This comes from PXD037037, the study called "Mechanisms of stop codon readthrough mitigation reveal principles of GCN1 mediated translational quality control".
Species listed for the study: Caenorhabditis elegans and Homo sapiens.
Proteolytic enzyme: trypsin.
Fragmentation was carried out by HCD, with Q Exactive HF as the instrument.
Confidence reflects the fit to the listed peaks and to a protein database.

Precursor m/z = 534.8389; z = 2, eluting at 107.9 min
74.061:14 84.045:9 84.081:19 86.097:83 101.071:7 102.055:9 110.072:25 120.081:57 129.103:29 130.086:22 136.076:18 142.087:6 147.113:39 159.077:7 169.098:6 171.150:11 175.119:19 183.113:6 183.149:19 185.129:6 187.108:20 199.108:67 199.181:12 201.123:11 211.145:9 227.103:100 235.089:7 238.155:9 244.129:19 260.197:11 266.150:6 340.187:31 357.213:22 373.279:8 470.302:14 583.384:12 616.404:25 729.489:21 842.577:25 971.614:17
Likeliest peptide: PEIIGK[+58.0055]LLK 75%
Peak labels: {"b2": 227.103, "imm(L/I)": 86.097, "a2": 199.108, "y1": 147.113, "b3": 340.187, "y1-H2O": 129.103, "y7": 842.577, "y5": 616.404, "y1-NH3": 130.086, "int(IGK[+58.0055])": 357.213, "y6": 729.489, "int(GK[+58.0055])": 244.129, "imm(K-NH3)": 84.081, "y8": 971.614, "y2": 260.197, "imm(E)": 102.055, "imm(E-H2O)": 84.045, "y3": 373.279}